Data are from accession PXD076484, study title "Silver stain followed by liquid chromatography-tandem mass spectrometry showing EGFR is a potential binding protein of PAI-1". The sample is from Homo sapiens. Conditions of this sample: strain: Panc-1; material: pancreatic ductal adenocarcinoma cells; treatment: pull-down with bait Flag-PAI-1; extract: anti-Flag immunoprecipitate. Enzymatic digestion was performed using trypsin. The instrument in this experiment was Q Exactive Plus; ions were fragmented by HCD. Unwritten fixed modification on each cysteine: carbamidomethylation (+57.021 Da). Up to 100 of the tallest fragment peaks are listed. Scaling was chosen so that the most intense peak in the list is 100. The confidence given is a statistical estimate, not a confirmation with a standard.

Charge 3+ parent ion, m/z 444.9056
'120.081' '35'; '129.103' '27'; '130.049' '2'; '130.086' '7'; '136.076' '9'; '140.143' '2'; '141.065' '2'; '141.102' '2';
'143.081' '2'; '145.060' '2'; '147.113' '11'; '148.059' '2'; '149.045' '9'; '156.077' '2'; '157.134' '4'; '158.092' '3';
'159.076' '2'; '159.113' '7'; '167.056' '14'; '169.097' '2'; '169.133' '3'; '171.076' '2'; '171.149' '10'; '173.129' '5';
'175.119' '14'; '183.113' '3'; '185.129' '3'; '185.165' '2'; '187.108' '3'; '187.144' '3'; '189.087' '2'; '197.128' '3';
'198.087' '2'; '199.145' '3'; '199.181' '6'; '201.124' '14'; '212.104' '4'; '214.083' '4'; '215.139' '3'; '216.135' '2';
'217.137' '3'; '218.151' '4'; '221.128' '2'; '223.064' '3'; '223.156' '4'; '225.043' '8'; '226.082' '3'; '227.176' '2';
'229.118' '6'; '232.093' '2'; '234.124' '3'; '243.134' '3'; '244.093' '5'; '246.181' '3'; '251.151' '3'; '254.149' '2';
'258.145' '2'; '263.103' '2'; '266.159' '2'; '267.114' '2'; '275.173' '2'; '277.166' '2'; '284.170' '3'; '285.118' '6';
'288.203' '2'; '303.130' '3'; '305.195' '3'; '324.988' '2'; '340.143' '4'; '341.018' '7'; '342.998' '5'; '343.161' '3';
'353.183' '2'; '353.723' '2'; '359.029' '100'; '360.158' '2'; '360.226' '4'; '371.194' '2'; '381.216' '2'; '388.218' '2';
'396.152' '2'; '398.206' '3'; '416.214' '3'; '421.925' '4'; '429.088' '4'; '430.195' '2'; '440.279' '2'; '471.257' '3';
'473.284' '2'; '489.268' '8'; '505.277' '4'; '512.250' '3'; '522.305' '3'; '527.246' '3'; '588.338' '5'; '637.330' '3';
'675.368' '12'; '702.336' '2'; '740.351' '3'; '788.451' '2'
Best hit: SGSALELSVENVK
Probability: 99%
Formula: C56H97N15O22; Calculated monoisotopic mass: 1331.6933 Da; From protein: Protein phosphatase 1B (PPM1B, O75688); Location: 91-103; Species: Homo sapiens
Identified fragments: y1 = 147.113 | y2 = 246.181 | y3 = 360.226 | y4 = 489.268 | y5 = 588.338 | y6 = 675.368 | y7 = 788.451 | b2 = 145.060 | b3 = 232.093 | b4 = 303.130 | b5 = 416.214 | y1-H2O = 129.103 | y1-NH3 = 130.086 | y4-H2O = 471.257 | b3-H2O = 214.083 | b4-H2O = 285.118 | b5-H2O = 398.206 | b6-H2O = 527.246 | a5 = 388.218